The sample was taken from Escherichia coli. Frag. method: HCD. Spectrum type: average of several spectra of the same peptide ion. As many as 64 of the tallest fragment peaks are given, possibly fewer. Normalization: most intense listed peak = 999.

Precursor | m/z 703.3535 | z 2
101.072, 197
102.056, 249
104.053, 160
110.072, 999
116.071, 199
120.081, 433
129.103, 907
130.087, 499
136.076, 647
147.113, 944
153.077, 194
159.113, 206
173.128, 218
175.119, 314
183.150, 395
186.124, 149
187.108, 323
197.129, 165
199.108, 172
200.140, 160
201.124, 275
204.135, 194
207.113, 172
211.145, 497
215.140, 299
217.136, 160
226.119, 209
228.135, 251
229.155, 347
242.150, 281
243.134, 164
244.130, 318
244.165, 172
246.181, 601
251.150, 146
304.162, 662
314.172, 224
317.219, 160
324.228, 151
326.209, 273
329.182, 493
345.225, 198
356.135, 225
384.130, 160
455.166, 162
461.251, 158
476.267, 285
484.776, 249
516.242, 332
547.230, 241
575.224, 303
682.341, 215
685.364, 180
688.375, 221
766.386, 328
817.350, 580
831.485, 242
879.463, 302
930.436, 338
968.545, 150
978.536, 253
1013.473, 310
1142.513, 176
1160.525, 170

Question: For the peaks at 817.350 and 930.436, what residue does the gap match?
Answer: The residue mass of leucine or isoleucine (L/I) is 113.084, which matches the gap of 113.086.

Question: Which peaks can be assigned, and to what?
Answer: 147.11 [y1], 246.18 [y2], 476.27 [y4], 831.49 [y7], 968.55 [y8], 484.78 [y8^2], 575.22 [b4], 817.35 [b6], 930.44 [b7], 516.24 [b8^2], 1160.53 [b9], 129.10 [y1-18], 130.09 [y1-17], 229.16 [y2-17], 1013.47 [b8-18], 1142.51 [b9-18], 547.23 [a4], 102.06 [imm. E], 110.07 [imm. H], 136.08 [imm. Y]

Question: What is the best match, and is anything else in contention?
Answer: Q[-17.0265]YYHELITEVK - very high

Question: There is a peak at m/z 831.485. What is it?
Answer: The ion observed at m/z 831.485 is y7. It represents the last 7 residues (ELITEVK), charge 1+.

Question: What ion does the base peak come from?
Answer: Peak at m/z 110.072, assigned imm. H: the immonium ion of histidine.

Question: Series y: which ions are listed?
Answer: y1, y2, y4, y7 and y8.

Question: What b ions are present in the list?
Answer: b4, b6, b7, b8 and b9.